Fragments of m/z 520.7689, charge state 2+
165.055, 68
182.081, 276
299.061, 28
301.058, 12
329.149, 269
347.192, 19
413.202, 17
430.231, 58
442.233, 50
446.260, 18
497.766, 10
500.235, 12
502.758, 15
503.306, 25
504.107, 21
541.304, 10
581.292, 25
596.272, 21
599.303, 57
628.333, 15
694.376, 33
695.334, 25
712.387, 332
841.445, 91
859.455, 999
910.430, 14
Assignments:
859.46  b8
712.39  b7
182.08  y1
329.15  y2
841.45  b8-18
599.30  b6
442.23  y3
694.38  b7-18
581.29  b6-18
413.20  b4
628.33  y5
500.24  b5
541.30  y4
Potential peptides:
- SPVESVLFY: 0.99
Mods: none | Precursor mass error: +0.6 ppm | Cleavages seen: 5 of 8 | Protein match: Junction plakoglobin (JUP, P14923) | Residues: 237-245 | Observed mass: 1039.523 Da | Order taken from the database: S1-E4

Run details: Origin (species): Homo sapiens. Recorded for this sample: material: CD34-enriched hematopoietic progenitor cells from mobilized blood; clinical group: benign (no hematological malignancy); extract: HLA class I peptides (W6/32 immunoaffinity); method: nano-LC-MS/MS, Orbitrap Fusion Lumos, CID, positive. No protease was used to prepare these peptides. MS/MS fragmentation: CID.